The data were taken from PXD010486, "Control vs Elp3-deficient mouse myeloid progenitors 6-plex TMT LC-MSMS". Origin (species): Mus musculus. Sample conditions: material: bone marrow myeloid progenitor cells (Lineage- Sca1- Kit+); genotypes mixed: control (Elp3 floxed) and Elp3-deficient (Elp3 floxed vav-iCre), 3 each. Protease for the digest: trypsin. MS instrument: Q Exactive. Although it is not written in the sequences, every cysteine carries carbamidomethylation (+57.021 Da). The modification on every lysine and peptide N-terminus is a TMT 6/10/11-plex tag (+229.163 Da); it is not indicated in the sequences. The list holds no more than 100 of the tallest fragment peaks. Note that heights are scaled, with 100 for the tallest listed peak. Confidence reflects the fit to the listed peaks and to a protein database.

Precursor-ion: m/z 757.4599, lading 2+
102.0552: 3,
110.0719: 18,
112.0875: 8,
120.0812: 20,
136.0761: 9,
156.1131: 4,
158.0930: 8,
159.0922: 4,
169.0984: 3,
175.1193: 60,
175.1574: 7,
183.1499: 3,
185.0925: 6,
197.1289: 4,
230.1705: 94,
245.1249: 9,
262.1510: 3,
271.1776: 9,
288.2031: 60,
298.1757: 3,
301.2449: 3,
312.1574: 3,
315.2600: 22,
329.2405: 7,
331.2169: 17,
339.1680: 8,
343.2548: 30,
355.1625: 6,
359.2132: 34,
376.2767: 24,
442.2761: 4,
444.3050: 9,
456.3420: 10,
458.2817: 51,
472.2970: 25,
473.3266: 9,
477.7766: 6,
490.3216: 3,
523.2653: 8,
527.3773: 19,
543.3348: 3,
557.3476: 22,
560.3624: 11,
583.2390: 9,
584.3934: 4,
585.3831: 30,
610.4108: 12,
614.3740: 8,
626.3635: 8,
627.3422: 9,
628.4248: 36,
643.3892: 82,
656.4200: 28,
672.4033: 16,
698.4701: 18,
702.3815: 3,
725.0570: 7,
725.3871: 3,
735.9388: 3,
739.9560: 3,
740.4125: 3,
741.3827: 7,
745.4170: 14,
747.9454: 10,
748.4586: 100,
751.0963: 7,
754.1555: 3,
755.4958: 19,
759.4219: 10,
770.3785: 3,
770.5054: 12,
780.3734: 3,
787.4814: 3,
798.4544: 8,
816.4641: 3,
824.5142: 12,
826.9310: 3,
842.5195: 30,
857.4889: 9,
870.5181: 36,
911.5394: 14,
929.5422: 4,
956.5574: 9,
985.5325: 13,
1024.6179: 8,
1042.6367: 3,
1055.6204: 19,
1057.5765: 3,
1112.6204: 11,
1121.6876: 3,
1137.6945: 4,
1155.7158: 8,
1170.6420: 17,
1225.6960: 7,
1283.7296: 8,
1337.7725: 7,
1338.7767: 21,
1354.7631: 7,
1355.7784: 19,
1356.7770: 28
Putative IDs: not identified